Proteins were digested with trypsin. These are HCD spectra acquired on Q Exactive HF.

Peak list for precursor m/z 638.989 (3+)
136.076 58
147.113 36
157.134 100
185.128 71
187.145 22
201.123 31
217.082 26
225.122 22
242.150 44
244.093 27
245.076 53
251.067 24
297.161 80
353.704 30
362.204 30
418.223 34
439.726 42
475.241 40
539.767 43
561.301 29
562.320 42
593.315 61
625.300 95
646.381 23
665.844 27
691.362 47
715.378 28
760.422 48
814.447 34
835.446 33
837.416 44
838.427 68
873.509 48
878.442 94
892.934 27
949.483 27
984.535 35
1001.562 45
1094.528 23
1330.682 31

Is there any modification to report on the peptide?
The answer is no.

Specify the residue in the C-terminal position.
The residue is lysine (K).

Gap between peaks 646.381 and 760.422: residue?
The two peaks differ by 114.041; this matches asparagine (N), residue mass 114.043.

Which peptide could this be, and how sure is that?
LQDEVDDVQLNLEKEK
Probability correct: 90%

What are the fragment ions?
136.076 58 none
147.113 36 y1
157.134 100 none
185.128 71 none
187.145 22 none
201.123 31 none
217.082 26 none
225.122 22 b2-NH3
242.150 44 b2
244.093 27 none
245.076 53 none
251.067 24 none
297.161 80 none
353.704 30 none
362.204 30 none
418.223 34 none
439.726 42 none
475.241 40 none
539.767 43 none
561.301 29 none
562.320 42 none
593.315 61 none
625.300 95 none
646.381 23 y5
665.844 27 y11++
691.362 47 none
715.378 28 y12++
760.422 48 y6
814.447 34 none
835.446 33 none
837.416 44 y14++
838.427 68 none
873.509 48 y7
878.442 94 none
892.934 27 y15-NH3++
949.483 27 none
984.535 35 y8-NH3
1001.562 45 y8
1094.528 23 none
1330.682 31 y11
Probably mixed in: ARIHDLENEFESINTK/3 at m/z 639.32, with y3 at 362.204 | y5 at 562.320 | b5 at 593.315 | y6 at 691.362 | b7 at 835.446 | y7 at 838.427 | b8 at 949.483